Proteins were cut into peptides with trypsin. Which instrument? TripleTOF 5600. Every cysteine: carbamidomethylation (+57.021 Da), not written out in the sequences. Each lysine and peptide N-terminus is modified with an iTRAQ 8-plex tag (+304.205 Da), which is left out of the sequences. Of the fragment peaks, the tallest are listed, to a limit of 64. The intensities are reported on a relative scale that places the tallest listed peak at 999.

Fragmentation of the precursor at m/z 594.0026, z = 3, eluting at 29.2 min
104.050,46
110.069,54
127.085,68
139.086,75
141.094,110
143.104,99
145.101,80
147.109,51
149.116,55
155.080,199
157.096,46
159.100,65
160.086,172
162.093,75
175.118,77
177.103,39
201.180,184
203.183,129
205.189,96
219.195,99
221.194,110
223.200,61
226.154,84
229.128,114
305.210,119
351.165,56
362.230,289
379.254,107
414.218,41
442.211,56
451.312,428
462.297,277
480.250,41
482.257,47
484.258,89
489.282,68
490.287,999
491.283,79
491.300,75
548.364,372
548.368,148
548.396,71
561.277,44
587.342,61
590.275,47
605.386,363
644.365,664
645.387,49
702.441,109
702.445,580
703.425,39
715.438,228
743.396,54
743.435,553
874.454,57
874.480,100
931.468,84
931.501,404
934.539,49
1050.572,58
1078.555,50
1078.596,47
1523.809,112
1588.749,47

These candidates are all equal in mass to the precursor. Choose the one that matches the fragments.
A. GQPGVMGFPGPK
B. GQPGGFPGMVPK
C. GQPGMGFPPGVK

The answer is A. Per candidate, the matched b and y ions number 12 for A, 6 for B and 5 for C.

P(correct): 0.99
Fragment matches: 104.05 [immonium M], 127.09 [internal PG-CO], 155.08 [internal PG], 157.10 [internal GV], 305.21 [intact tag], 362.23 [b1], 442.21 [internal PGVMG], 451.31 [y1], 462.30 [a2], 490.29 [b2], 548.37 [y2], 587.34 [b3], 605.39 [y3], 644.37 [b4], 702.45 [y4], 715.44 [a5], 743.44 [b5], 874.48 [b6], 931.50 [b7], 1078.56 [b8]